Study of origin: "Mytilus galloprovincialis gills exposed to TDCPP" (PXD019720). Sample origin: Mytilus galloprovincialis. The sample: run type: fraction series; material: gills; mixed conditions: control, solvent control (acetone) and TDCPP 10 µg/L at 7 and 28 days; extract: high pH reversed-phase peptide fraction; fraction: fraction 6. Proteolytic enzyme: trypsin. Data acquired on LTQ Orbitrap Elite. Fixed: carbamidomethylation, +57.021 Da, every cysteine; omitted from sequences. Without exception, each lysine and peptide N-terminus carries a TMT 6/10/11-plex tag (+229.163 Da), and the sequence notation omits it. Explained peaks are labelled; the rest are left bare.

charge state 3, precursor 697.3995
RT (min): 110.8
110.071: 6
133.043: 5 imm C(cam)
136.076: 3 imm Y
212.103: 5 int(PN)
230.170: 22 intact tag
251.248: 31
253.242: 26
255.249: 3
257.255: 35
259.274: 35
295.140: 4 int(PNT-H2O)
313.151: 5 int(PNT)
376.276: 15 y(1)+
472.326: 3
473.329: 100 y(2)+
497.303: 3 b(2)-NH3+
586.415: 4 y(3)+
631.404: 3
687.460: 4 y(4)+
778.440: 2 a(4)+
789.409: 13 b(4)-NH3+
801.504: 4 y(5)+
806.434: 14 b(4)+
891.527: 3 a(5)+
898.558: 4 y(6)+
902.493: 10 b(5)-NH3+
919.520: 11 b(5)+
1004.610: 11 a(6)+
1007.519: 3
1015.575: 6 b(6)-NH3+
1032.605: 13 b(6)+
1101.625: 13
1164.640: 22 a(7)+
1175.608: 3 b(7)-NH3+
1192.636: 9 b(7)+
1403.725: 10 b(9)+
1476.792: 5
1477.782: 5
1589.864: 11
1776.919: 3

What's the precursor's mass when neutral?
The calculation (m/z − 1.00728) × 3 returns 2089.177 Da.

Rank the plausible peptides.
- QRYEILCPNTIPK (99%)